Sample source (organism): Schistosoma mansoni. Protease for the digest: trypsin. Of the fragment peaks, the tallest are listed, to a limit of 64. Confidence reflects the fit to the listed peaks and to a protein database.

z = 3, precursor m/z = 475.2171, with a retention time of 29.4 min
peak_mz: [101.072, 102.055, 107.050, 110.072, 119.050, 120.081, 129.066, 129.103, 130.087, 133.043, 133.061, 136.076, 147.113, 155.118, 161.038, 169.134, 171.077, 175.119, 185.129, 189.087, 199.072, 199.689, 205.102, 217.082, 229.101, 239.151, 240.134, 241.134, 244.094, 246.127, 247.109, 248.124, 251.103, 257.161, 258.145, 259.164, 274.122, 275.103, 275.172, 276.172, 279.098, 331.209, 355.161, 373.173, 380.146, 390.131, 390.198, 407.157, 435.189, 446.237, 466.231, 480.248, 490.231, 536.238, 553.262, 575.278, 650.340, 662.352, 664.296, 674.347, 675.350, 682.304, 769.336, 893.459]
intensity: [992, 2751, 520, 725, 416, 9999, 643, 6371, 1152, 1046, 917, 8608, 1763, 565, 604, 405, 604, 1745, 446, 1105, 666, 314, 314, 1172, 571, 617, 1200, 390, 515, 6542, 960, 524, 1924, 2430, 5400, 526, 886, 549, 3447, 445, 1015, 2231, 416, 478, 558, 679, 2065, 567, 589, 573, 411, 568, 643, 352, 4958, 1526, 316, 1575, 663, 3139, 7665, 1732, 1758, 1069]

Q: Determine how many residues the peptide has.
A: Residues: 11.

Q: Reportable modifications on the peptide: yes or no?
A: No reportable modification.

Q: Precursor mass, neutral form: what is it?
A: The value is 1422.629 Da, the product of (m/z − 1.00728) and 3.

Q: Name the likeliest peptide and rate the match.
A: FKDYTSEYDQK
ID confidence: 99%

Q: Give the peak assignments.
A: imm(F) 120.081, imm(Y) 136.076, y1-H2O 129.103, y2-NH3 258.145, y4 553.262, y2 275.172, imm(E) 102.055, y2-H2O 257.161, y3 390.198, int DY-CO 251.103, y1 147.113, y6 769.336, y5 682.304, int SE 217.082, y1-NH3 130.087, int TS 189.087, int DY 279.098, imm(Q) 101.072, int SE-H2O 199.072, y5-H2O 664.296, int TS-H2O 171.077, int YDQ 407.157, int DYT 380.146, int DQ 244.094, y3-NH3 373.173, b2 276.172, y4-NH3 536.238